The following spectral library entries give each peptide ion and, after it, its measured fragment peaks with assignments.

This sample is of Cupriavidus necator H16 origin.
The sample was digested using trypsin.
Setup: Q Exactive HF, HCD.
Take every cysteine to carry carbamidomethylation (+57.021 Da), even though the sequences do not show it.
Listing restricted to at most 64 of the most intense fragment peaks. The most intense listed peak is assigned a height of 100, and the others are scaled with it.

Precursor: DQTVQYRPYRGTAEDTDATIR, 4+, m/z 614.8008
173.129 / 2 "int. TV-CO"; 175.119 / 8 "y1"; 181.061 / 1
187.108 / 4; 189.087 / 3 "int. DT-CO"; 199.071 / 2 "int. DT-H2O"
201.124 / 2 "int. TV"; 209.056 / 3; 209.643 / 3
209.656 / 6; 210.040 / 2; 216.098 / 2 "a2"
217.082 / 3 "int. DT"; 226.082 / 4 "b2-H2O"; 227.066 / 10 "b2-NH3"
244.093 / 18 "b2"; 288.203 / 3 "y2"; 304.214 / 1
310.103 / 2; 322.140 / 2; 327.130 / 3 "b3-H2O"
328.113 / 1 "b3-NH3"; 345.141 / 1 "b3"; 389.251 / 9 "y3"
460.288 / 20 "y4"; 575.316 / 10 "y5"; 577.287 / 2
577.539 / 2; 581.541 / 3; 581.792 / 3
582.600 / 2; 591.034 / 5; 591.287 / 5
597.784 / 2; 601.539 / 6; 601.790 / 6
606.043 / 7; 606.290 / 7; 628.980 / 6 "y16+++"
665.660 / 2; 665.995 / 4; 671.664 / 14 "y17+++"
676.364 / 6 "y6"; 702.389 / 2; 704.687 / 31 "y18+++"
723.695 / 3; 732.367 / 6; 738.370 / 100 "y19+++"
767.376 / 2; 769.376 / 7; 775.381 / 16
783.382 / 5 "y14++"; 786.366 / 3; 791.391 / 3 "y7"
809.864 / 3; 824.890 / 3 "b14-NH3++"; 826.887 / 2
843.882 / 2; 877.409 / 6; 890.916 / 3 "b15++"
891.416 / 5 "b15++ iso1"; 934.445 / 2 "y16-NH3++"; 998.485 / 3 "y17-NH3++"
998.980 / 4 "y17-NH3++ iso1"
How sure: near certain, 99%

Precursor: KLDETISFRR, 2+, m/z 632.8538
89.566 / 5; 95.212 / 4; 101.072 / 7
101.108 / 5 "a1"; 102.055 / 6 "imm. E"; 105.635 / 5
106.905 / 5; 108.904 / 7; 110.072 / 28
112.087 / 5 "imm. R-NH3"; 120.081 / 6 "imm. F"; 129.102 / 51
136.076 / 6; 143.118 / 100; 147.113 / 7
159.686 / 5; 171.113 / 90; 171.150 / 4
175.119 / 59 "y1"; 181.097 / 4; 197.165 / 4
201.123 / 21; 209.104 / 21; 210.308 / 44
210.320 / 15; 225.160 / 7 "b2-NH3"; 229.118 / 23
239.114 / 7; 240.134 / 5; 244.296 / 4
250.988 / 8; 261.156 / 18; 270.182 / 18
272.172 / 18; 344.146 / 6; 357.214 / 7 "b3"
454.750 / 59 "y7++"; 512.264 / 16 "y8++"; 537.269 / 8
545.304 / 6; 554.802 / 6; 563.861 / 5
565.321 / 6 "y4"; 568.809 / 6 "y9++"; 600.342 / 6
600.793 / 11; 615.834 / 6; 616.321 / 7
623.847 / 37 "precursor-H2O++"; 624.293 / 9; 624.309 / 10
624.346 / 66 "precursor-NH3++"; 678.405 / 5 "y5"; 691.337 / 6
849.370 / 5; 867.381 / 45; 920.485 / 8
973.427 / 7; 978.412 / 10; 996.425 / 63
1090.588 / 10 "b9"; 1095.492 / 70; 1108.606 / 7
1209.534 / 5
How sure: near certain, 99%

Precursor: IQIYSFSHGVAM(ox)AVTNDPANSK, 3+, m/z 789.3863
197.129 / 4; 208.097 / 7; 214.155 / 9 "a2"
219.080 / 4 "int. AM(ox)"; 225.124 / 22 "b2-NH3"; 234.145 / 7 "y2"
242.150 / 100 "b2"; 249.160 / 3; 283.140 / 5 "int. PAN"
290.117 / 3 "int. AM(ox)A"; 348.188 / 12 "y3"; 355.234 / 20 "b3"
402.169 / 4; 419.224 / 4 "y4"; 498.267 / 4 "y5-H2O"
499.250 / 6 "y5-NH3"; 516.278 / 90 "y5"; 549.204 / 3
602.311 / 3 "b11++"; 615.287 / 3; 631.306 / 9 "y6"
675.830 / 7 "b12++"; 745.349 / 15 "y7"; 764.364 / 6 "y15++"
778.351 / 5; 792.368 / 4; 808.381 / 4
829.368 / 5 "y8-NH3"; 846.396 / 48 "y8"; 849.398 / 5
891.436 / 7; 924.931 / 13 "y18++"; 945.463 / 14 "y9"
962.473 / 6; 974.462 / 8 "b18++"; 996.420 / 4
997.450 / 4 "y19-H2O++"; 1003.467 / 3; 1006.462 / 23 "y19++"
1016.501 / 15 "y10"; 1022.502 / 3; 1029.559 / 12
1031.006 / 14 "y20-CH4SO++"; 1033.512 / 3 "b9"; 1054.496 / 5 "y20-NH3++"
1063.006 / 30 "y20++"; 1067.461 / 4; 1109.508 / 7
1118.528 / 5 "y21-NH3++"; 1132.579 / 8 "b10"; 1163.537 / 5 "y11"
1166.534 / 4; 1170.576 / 6 "y12-CH4SO"; 1180.544 / 7
1203.616 / 5 "b11"; 1234.573 / 9 "y12"; 1278.658 / 4
1279.624 / 6; 1326.665 / 4 "y14-CH4SO"; 1333.594 / 4
1390.663 / 8 "y14"; 1496.647 / 8; 1545.742 / 4
1609.736 / 12
How sure: near certain, 99%

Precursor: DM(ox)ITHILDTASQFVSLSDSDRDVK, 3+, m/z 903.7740
215.139 / 8 "int. IT"; 216.098 / 11 "int. SQ"; 243.134 / 7
246.181 / 44 "y2"; 263.070 / 23 "b2"; 376.154 / 8 "b3"
517.310 / 15 "y4"; 519.751 / 6 "b9-H2O++"; 528.755 / 13 "b9++"
550.266 / 6 "b5-CH4SO"; 555.268 / 12 "b10-H2O++"; 561.275 / 14 "y10++"
564.274 / 15 "b10++"; 596.249 / 7 "b5-H2O"; 598.785 / 14 "b11-H2O++"
607.792 / 9 "b11++"; 610.810 / 9 "y11++"; 614.260 / 13 "b5"
662.814 / 16 "b12-H2O++"; 671.822 / 7 "b12++"; 672.322 / 9 "b12++ iso1"
684.346 / 7 "y12++"; 719.370 / 19 "y6"; 727.343 / 17 "b6"
745.356 / 18 "b13++"; 792.394 / 6; 834.394 / 18 "y7"
840.429 / 16 "b7"; 877.933 / 11 "y16++"; 882.441 / 36 "precursor-CH4SO+++"
898.103 / 15 "precursor-NH3+++"; 921.427 / 56 "y8"; 922.514 / 13
935.448 / 10 "y17++"; 955.456 / 19 "b8"; 975.428 / 7
990.505 / 7; 991.988 / 26 "y18++"; 993.468 / 6
1034.511 / 26 "y9"; 1038.493 / 6 "b9-H2O"; 1048.531 / 16 "y19++"
1056.503 / 10 "b9"; 1083.536 / 7; 1092.511 / 7
1097.075 / 7; 1103.535 / 11 "y10-H2O"; 1109.530 / 9 "b10-H2O"
1117.061 / 20 "y20++"; 1121.544 / 100 "y10"; 1127.539 / 15 "b10"
1167.584 / 15 "y21++"; 1183.597 / 7; 1196.557 / 11 "b11-H2O"
1200.574 / 10; 1202.598 / 6 "y11-H2O"; 1214.572 / 13 "b11"
1220.613 / 37 "y11"; 1232.570 / 23 "b22++"; 1282.105 / 6 "b23++"
1324.619 / 10 "b12-H2O"; 1342.633 / 17 "b12"; 1367.682 / 22 "y12"
1489.704 / 10 "b13"
How sure: near certain, 99%

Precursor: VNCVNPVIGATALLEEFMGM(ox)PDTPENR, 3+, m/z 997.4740
214.119 / 6 "b2"; 217.082 / 5 "int. DT"; 255.145 / 8
272.172 / 29; 283.140 / 9; 289.162 / 9 "y2"
314.135 / 6 "int. PDT"; 369.177 / 9; 374.149 / 22 "b3"
382.208 / 8; 385.256 / 15; 387.187 / 10
414.696 / 5 "y7++"; 456.293 / 10; 458.262 / 6
468.246 / 11; 473.216 / 7 "b4"; 486.256 / 9
488.189 / 5 "int. NCVN"; 513.314 / 57; 515.257 / 51 "y4"
539.281 / 5; 557.293 / 7; 561.252 / 7
587.260 / 17 "b5"; 589.804 / 15; 616.305 / 37 "y5"
626.398 / 27; 640.331 / 6; 655.353 / 6
656.361 / 7; 658.342 / 5; 739.482 / 23
766.352 / 5 "b7-NH3"; 783.382 / 8 "b7"; 785.404 / 9
810.520 / 20; 828.385 / 100 "y7"; 879.439 / 5 "b8-NH3"
896.466 / 16 "b8"; 911.567 / 39; 968.441 / 18 "y9-CH4SO"
975.417 / 10 "y8"; 1024.525 / 5 "b10"; 1024.652 / 19
1032.442 / 42 "y9"; 1044.516 / 8; 1084.620 / 6
1099.480 / 8 "y10-CH4SO"; 1111.684 / 31; 1163.481 / 16 "y10"
1196.609 / 6 "b12"; 1207.579 / 5; 1211.548 / 5
1224.768 / 13; 1246.545 / 5 "y11-CH4SO"; 1309.689 / 5 "b13"
1310.549 / 10 "y11"; 1375.593 / 5 "y12-CH4SO"; 1376.701 / 5
1377.693 / 7; 1439.596 / 8 "y12"; 1504.632 / 6 "y13-CH4SO"
1568.636 / 8 "y13"
How sure: near certain, 99%